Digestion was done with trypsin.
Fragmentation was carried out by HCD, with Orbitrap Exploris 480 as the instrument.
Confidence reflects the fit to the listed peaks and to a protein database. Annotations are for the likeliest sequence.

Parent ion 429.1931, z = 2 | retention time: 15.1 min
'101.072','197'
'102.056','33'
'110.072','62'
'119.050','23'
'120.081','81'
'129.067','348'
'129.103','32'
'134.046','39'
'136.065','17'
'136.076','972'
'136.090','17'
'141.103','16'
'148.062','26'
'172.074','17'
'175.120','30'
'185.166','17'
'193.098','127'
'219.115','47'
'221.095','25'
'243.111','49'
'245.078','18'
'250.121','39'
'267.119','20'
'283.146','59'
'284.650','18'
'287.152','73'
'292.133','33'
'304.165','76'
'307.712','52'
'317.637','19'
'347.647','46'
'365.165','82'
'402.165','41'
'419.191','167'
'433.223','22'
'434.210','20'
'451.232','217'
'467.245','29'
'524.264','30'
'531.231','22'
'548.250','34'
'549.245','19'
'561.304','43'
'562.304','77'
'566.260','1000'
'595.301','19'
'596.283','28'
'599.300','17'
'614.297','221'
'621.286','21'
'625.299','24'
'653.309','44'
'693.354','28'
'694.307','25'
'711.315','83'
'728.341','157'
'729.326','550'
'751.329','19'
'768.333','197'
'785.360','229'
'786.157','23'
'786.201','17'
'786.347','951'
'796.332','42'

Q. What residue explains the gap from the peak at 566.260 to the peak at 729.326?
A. The residue matching the gap of 163.066 is tyrosine (Y), residue mass 163.063.

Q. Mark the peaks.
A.
- 134.05: y1 +D
- 419.19: y3 +RE
- 566.26: y4 +F
- 729.33: y5 +Y
- 365.17: y5^2
- 786.35: y6 +G
- 129.07: b2 +AG
- 292.13: b3 +Y
- 595.30: b5 +FR
- 245.08: y2-H2O
- 402.17: y3-NH3
- 548.25: y4-H2O
- 711.32: y5-H2O
- 768.33: y6-H2O
- 101.07: a2
- 193.10: int GY-CO
- 221.10: int GY
- 433.22: int FRE
- 467.25: int YFR
- 524.26: int GYFR
- 596.28: int YFRE
- 102.06: imm. E
- 120.08: imm. F
- 136.08: imm. Y

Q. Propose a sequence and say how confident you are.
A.
1) AGYFRED - 90%

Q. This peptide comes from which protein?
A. sulfate adenylyltransferase (sat, A0A6N7IR22, Desulfofundulus thermobenzoicus), residues 255 to 261; it is shared, with other genes numbering 1.

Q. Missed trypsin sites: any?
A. The sequence shows 1: after R5.

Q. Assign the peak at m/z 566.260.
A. The ion y4 accounts for m/z 566.260: the last 4 residues (FRED), charge 1+.